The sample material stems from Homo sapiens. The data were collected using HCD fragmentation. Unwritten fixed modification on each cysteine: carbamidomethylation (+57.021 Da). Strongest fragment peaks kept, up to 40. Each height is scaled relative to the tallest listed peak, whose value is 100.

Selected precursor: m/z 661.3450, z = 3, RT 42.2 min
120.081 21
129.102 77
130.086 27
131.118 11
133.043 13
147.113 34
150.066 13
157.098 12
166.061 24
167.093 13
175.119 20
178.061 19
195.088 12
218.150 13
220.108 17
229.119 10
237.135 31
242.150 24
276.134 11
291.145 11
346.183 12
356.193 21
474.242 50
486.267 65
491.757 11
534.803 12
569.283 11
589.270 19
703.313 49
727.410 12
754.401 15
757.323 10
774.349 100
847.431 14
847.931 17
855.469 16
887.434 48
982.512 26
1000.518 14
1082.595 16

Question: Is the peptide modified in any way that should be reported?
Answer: Nope.

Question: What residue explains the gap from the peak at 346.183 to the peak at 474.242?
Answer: The separation is 128.059, consistent with glutamine (Q) at residue mass 128.059.

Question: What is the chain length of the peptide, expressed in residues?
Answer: The peptide has 18 residues.

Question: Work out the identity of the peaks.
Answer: y1 +R 175.119 | y3 +GN 346.183 | y4 +Q 474.242 | y5 +D 589.270 | y6 +N 703.313 | y7 +A 774.349 | y8 +I 887.434 | y9 +I 1000.518 | b2 +GV 157.098 | b5 +FQH 569.283 | b7 +GK 754.401 | b9 +VE 982.512 | b9^2 491.757 | b16^2 847.431 | y7-NH3 757.323 | a2 129.102 | internal-HG-CO 167.093 | internal-HG 195.088 | internal-VE 229.119 | internal-FQ 276.134 | imm. F 120.081 | b16^2+i 847.931

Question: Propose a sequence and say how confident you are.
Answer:
  GVFQHGKVEIIANDQGNR, 99%

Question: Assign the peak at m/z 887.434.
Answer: What appears at m/z 887.434 is y8, namely the last 8 residues (IANDQGNR), charge 1+.

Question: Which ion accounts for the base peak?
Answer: Ion: y7. m/z: 774.349. Corresponds to the last 7 residues (ANDQGNR), charge 1+.